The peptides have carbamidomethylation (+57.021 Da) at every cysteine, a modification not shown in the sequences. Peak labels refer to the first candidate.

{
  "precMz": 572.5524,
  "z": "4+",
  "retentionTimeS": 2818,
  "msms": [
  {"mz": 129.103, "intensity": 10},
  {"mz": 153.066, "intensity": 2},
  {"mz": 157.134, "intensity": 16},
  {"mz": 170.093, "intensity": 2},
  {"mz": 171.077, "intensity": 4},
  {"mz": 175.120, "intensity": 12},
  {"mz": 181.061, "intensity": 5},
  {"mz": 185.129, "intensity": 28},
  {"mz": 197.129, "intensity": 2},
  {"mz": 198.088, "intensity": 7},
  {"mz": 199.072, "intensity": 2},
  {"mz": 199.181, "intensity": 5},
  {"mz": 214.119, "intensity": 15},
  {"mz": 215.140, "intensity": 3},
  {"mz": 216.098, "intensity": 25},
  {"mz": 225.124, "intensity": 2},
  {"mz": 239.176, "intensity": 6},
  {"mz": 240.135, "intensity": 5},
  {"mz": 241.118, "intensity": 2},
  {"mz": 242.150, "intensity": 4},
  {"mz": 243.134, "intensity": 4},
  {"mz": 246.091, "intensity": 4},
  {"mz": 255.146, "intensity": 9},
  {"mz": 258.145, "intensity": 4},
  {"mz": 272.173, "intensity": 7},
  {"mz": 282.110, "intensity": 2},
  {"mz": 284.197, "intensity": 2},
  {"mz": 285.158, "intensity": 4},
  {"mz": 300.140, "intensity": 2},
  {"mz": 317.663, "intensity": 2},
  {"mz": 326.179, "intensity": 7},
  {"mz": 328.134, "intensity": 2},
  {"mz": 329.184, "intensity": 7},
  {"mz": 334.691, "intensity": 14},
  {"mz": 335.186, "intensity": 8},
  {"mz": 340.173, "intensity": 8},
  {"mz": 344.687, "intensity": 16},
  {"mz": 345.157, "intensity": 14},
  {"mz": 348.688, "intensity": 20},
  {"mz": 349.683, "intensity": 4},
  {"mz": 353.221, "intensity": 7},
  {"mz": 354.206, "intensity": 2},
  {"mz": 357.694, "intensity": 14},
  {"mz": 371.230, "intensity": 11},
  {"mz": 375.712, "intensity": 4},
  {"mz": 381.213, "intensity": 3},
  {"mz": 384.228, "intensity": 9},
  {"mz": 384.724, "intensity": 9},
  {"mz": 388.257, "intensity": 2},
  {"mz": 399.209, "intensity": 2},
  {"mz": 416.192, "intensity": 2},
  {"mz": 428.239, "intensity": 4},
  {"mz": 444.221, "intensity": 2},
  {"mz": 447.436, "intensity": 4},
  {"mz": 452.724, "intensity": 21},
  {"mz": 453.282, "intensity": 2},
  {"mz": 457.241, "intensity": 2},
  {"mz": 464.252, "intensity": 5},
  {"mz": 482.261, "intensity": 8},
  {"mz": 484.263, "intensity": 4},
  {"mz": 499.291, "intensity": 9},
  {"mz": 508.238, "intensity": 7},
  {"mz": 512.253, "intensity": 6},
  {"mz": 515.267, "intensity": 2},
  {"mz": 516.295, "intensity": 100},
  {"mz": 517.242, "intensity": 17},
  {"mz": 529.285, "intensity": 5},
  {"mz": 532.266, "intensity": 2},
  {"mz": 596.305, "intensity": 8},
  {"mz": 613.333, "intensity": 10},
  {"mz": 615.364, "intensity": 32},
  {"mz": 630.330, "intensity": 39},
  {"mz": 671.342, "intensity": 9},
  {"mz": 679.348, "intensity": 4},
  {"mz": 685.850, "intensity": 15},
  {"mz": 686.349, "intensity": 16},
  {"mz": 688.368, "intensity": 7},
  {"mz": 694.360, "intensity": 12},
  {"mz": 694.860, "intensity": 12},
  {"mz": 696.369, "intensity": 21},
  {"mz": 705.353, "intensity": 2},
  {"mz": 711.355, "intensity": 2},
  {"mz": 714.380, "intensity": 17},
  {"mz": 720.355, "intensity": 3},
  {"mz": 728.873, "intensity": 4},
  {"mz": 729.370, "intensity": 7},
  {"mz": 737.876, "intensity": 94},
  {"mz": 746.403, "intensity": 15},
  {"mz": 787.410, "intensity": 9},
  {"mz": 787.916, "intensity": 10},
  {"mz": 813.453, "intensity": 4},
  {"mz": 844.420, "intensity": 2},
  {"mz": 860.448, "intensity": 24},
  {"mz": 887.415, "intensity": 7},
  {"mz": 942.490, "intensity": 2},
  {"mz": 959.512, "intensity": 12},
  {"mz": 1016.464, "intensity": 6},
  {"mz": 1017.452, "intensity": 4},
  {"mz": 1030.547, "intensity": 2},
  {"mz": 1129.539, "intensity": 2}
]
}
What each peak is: 175.120 (y1) | 688.368 (y5) | 344.687 (y5²⁺) | 452.724 (y7²⁺) | 517.242 (y8²⁺) | 630.330 (y10²⁺) | 694.360 (y11²⁺) | 737.876 (y12²⁺) | 787.410 (y13²⁺) | 258.145 (b2) | 371.230 (b3) | 499.291 (b4) | 613.333 (b5) | 714.380 (b6) | 357.694 (b6²⁺) | 813.453 (b7) | 428.239 (y3-NH3) | 671.342 (y5-NH3) | 887.415 (y7-NH3) | 1016.464 (y8-NH3) | 508.238 (y8-H2O²⁺) | 1129.539 (y9-NH3) | 685.850 (y11-NH3²⁺) | 728.873 (y12-H2O²⁺) | 729.370 (y12-NH3²⁺) | 240.135 (b2-H2O) | 241.118 (b2-NH3) | 353.221 (b3-H2O) | 354.206 (b3-NH3) | 482.261 (b4-NH3) | 596.305 (b5-NH3) | 696.369 (b6-H2O) | 348.688 (b6-H2O²⁺) | 198.088 (NT-H2O internal) | 215.140 (EL-CO internal) | 216.098 (NT internal) | 225.124 (EL-H2O internal) | 242.150 (LQ internal) | 243.134 (EL internal) | 329.184 (SQL internal) | 457.241 (LQNT internal) | 686.349 (y11-NH3²⁺ iso1) | 694.860 (y11²⁺ iso1) | 787.916 (y13²⁺ iso1)
Interpretation: KELQNTVSQLLESEGWNRR
Reliability: 99%
Mods: none | Elemental formula: C97H159N31O33 | Precursor error: +3.9 ppm | Intensity explained: 54% | Backbone bonds with an ion: 12 of 18 | Source protein: tRNA methyltransferase 10 homolog C (TRMT10C, Q7L0Y3) | Position in protein: 218-236 | Species: Homo sapiens | Residues whose order the peaks leave open: K1-E2, S13-E14, G15-R18

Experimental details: The analysed material came from Homo sapiens. The peptides come from proteins digested with trypsin. Frag. method: HCD.